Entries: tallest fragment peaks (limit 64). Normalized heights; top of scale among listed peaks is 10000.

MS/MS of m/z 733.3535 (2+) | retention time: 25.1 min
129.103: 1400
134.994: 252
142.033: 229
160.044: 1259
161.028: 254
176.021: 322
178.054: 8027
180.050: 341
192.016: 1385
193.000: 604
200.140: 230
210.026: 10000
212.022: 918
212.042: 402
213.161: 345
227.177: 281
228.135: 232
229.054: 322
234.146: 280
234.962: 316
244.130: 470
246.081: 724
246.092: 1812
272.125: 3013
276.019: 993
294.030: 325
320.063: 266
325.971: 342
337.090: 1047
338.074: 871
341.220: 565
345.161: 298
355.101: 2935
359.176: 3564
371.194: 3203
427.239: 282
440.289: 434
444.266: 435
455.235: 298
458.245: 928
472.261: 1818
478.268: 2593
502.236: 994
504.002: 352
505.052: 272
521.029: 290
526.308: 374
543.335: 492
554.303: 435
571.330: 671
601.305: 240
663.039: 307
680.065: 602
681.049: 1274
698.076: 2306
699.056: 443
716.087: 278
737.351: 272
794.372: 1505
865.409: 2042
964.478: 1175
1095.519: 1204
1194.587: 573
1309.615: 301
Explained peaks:
234.15  y2
478.27  y4
737.35  y7
794.37  y8
865.41  y9
964.48  y10
1095.52  y11
1194.59  y12
1309.62  y13
272.13  b2
371.19  b3
502.24  b4
601.31  b5
129.10  a1
244.13  a2
228.14  internal VAG
359.18  internal MVAG
Best hit: (+57.02)-VDVMVAGGSDPFSK (0.85)
Modified residues: carbamidomethylation on the N-terminus
Formula: C63H100N16O22S
Monoisotopic mass: 1464.6919 Da
Precursor mass error: +0.4 ppm
Bond coverage: 9 of 13
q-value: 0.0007
Species: Kuenenia stuttgartiensis
Residues whose order the peaks leave open: G8-D10, P11-F12, S13-K14

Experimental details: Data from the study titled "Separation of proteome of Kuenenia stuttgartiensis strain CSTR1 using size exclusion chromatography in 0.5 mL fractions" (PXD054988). The biological source of the sample is Candidatus Kuenenia stuttgartensis. Recorded for this sample: run type: fraction series; strain: CSTR1; material: cell extract; extract: size exclusion fraction F17 (0.5 mL); fraction: F17. Digestion protease: trypsin. Precursors were fragmented using HCD; instrument: Orbitrap Fusion.